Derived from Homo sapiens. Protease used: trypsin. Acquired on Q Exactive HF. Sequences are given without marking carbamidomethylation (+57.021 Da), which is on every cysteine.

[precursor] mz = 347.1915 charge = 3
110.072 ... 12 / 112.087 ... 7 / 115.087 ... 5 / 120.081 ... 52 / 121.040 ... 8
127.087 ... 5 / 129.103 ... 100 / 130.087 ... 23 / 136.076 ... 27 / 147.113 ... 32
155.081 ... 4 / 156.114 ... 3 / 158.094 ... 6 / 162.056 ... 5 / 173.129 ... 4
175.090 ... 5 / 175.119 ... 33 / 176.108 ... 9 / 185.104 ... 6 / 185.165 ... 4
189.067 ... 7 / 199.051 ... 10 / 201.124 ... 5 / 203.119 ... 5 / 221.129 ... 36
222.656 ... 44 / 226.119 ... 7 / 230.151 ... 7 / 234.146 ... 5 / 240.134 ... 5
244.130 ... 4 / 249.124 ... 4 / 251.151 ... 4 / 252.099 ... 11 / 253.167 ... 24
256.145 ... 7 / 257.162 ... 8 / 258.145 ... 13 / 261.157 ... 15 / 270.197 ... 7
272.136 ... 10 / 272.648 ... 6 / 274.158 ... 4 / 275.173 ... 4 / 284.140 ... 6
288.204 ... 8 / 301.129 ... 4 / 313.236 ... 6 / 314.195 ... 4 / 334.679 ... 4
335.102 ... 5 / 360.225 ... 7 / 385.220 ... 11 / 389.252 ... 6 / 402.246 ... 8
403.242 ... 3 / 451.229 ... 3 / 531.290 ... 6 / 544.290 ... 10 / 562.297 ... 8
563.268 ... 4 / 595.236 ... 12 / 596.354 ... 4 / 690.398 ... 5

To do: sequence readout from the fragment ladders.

For precursor m/z 347.1915 and charge 3+: neutral mass 1038.553 Da.

y series from the C-terminal end, starting value H2O + H+ (19.018):
y1 147.113: +128.095 = K
y2 261.157: +114.044 = N
y3 360.225: +99.068 = V
y(n) 562.297: +202.072 = a gap that may be A + M, or D + S (this step gives no order)
y(n) 690.398: +128.101 = K
Remaining mass between the last y ion and MH+: 349.16 = a gap that may be W + Y (this step gives no order)

So far the sequence reads [349.16]K[202.072]VNK, with masses in place of the unread parts.

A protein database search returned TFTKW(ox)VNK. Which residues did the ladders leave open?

TFT accounts for the 349.16 gap (calc. 349.164).
W(ox) accounts for the 202.072 gap (calc. 202.074).
The peptide's calculated mass is 1038.550 Da.

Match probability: 90%
Interpreted peaks: imm F at 120.081, y1-H2O at 129.103, y1-NH3 at 130.087, y1 at 147.113, a2 at 221.129, y2-NH3 at 244.130, b2 at 249.124, y2 at 261.157, y3 at 360.225, y4-H2O at 544.290, y4 at 562.297, y5 at 690.398